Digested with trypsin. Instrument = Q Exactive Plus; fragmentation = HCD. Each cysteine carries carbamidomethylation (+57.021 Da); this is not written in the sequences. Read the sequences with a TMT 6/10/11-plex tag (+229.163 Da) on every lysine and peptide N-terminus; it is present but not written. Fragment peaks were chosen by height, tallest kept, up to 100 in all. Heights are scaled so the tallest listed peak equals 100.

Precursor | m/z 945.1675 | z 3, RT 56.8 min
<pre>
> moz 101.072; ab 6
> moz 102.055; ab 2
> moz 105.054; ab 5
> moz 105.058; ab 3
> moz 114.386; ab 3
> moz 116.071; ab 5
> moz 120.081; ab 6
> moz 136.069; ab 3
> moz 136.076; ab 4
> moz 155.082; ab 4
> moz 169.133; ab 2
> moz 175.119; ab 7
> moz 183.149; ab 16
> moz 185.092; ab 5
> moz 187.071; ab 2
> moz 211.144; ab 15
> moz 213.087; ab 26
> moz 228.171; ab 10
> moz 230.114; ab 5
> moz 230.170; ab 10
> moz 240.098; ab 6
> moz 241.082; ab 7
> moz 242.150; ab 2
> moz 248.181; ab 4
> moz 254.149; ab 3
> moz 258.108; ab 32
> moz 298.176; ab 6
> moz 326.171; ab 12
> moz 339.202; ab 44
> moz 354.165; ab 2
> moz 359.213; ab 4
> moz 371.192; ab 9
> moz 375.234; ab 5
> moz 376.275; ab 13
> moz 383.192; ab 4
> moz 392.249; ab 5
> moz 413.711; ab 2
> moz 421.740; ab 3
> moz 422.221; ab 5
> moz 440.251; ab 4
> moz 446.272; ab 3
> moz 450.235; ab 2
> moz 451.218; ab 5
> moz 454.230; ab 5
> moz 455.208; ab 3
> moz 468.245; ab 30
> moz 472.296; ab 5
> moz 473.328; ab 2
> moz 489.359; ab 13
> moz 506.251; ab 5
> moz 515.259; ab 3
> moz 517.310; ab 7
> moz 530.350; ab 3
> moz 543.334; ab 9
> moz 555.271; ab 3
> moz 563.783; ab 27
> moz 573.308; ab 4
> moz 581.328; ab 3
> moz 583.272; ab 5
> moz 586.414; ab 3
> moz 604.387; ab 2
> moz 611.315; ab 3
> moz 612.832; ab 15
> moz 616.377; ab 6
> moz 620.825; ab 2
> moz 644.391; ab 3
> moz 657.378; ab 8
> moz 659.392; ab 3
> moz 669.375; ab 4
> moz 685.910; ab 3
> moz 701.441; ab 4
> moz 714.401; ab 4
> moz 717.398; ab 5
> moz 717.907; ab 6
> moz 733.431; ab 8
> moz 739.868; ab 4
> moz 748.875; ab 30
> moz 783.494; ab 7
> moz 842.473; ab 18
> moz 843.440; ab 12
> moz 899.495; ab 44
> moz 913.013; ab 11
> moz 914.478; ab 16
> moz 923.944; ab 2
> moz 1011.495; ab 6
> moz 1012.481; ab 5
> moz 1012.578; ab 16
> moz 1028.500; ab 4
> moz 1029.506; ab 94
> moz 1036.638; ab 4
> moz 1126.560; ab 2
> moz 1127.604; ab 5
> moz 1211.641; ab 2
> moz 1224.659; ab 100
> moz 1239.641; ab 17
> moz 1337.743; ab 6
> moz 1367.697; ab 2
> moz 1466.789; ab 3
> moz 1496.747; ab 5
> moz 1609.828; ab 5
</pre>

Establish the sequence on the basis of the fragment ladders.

The precursor is at m/z 945.1675, its charge is 3+, and its neutral mass is 2832.481 Da.

For the y series, read from the C-terminus and start from water plus a proton (19.018):
y1 175.119: +156.101 = R
y3 375.234: +200.115 = possibly L/I + S, or T + V
y4 446.272: +71.038 = A
y5 517.310: +71.038 = A
y6 616.377: +99.067 = V
y8 842.473: +226.096 = possibly E + P
y9 899.495: +57.022 = G
y10 1012.578: +113.083 = L/I
y11 1127.604: +115.026 = D
y12 1224.659: +97.055 = P
y13 1337.743: +113.084 = L/I
y14 1466.789: +129.046 = E
From the final y ion to the whole peptide (MH+): 1366.70 = a gap, left open

b series, read from the N-terminus, beginning at a proton (1.007):
b1 359.213: +358.206 = E with the terminal +229.16
b2 472.296: +113.083 = L/I
b3 543.334: +71.038 = A
b4 657.378: +114.044 = N
b5 714.401: +57.023 = G
b6 843.440: +129.039 = E
b7 914.478: +71.038 = A
b8 1029.506: +115.028 = D
b9 1126.560: +97.054 = P
b10 1239.641: +113.081 = L/I
b11 1367.697: +128.056 = Q
b12 1496.747: +129.050 = E
b13 1609.828: +113.081 = L/I

These singly charged ions give only part of the sequence: ELANGEADPLQELPDLG{226.096}VAA{200.115}R. L = Leu or Ile.

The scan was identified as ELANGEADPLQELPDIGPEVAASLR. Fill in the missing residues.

226.096 = PE (calculated 226.095)
200.115 = SL (calculated 200.116)
Its calculated mass is 2832.471 Da, and the precursor gives 2832.481.

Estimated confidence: high
Peak assignments: {"1224.659": "y_12", "1029.506": "b_8", "339.202": "int. PLQ", "899.495": "y_9", "258.108": "int. QE", "468.245": "int. PLQE", "213.087": "int. DP", "842.473": "y_8", "1239.641": "b_10", "914.478": "b_7", "1012.578": "y_10", "183.149": "int. PL-CO", "612.832": "y_12++", "211.144": "int. PL", "843.440": "b_6", "326.171": "int. DPL", "230.170": "intact tag", "371.192": "int. LQE", "543.334": "b_3", "657.378": "b_4", "517.310": "y_5", "175.119": "y_1", "1337.743": "y_13", "1011.495": "b_8-H2O", "101.072": "Imm-Q", "616.377": "y_6", "240.098": "int. QE-H2O", "472.296": "b_2", "1609.828": "b_13", "375.234": "y_3", "1127.604": "y_11", "1496.747": "b_12", "185.092": "int. DP-CO", "454.230": "int. DPLQ", "230.114": "int. AAS", "1012.481": "b_8-NH3", "714.401": "b_5", "383.192": "int. PDIG", "155.082": "int. GP", "359.213": "b_1", "669.375": "y_13++", "446.272": "y_4", "1466.789": "y_14", "421.740": "y_8++", "581.328": "int. PLQEL", "1126.560": "b_9", "242.150": "int. LQ", "1211.641": "a_10", "102.055": "Imm-E", "187.071": "int. GE", "1367.697": "b_11"}